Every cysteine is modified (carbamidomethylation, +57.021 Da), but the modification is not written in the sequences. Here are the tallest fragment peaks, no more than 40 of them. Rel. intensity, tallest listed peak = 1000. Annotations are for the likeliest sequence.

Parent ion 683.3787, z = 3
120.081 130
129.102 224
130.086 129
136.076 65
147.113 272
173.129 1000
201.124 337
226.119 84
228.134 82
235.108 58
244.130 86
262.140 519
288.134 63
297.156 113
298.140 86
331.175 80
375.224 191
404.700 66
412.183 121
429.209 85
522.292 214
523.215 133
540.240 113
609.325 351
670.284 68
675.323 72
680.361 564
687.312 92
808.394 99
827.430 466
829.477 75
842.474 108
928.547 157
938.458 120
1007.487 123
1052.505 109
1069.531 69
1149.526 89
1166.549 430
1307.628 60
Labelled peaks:
y1 +K 147.113
y7 829.477
y8 +V 928.547
b8 808.394
b8 2+ 404.700
b10 +AQ 1007.487
y1-H2O 129.102
y1-NH3 130.086
b7-H2O 2+ 331.175
Peptide candidates: {"HANIATAEAQIVQVDQVLK": "highly likely, 90%"}
Modifications: none; Error: +3.9 ppm; Matched intensity: 17%; Cleavages seen: 5 of 18; From protein: UPF0336 protein Rv0635 (Rv0635, P9WFK1); Position in protein: 74-92; Taxon: Mycobacterium tuberculosis; Precursor neutral mass: 2047.114 Da

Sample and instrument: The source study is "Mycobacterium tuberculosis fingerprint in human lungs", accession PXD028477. The study covers Homo sapiens and Mycobacterium tuberculosis H37Rv. The proteins underwent trypsin digestion. Tandem mass spectra were obtained on Q Exactive HF-X.